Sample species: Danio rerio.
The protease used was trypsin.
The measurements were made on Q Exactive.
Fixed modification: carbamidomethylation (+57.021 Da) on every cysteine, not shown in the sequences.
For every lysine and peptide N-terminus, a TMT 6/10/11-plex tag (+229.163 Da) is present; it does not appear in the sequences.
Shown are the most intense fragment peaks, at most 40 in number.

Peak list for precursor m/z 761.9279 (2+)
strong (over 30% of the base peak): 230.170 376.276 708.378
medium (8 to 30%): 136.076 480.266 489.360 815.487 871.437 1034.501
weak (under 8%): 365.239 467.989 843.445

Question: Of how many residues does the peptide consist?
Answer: The peptide has 8 residues.

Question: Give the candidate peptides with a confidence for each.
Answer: YSLDYYLK - 99%

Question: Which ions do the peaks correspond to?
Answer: y1 376.28, y2 489.36, y4 815.49, b2 480.27, b4 708.38, b5 871.44, b6 1034.50, a1 365.24, a5 843.45, imm. Y 136.08, tag ion 230.17

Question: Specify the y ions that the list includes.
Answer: y1, y2 and y4.

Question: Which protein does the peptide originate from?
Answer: Pyruvate carboxylase (pcxa, A0A0R4IFJ4), residues 720 to 727 (not unique: other genes encoding it, 1).

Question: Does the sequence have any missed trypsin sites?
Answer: No site was missed.

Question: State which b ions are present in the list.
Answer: b2, b4, b5 and b6.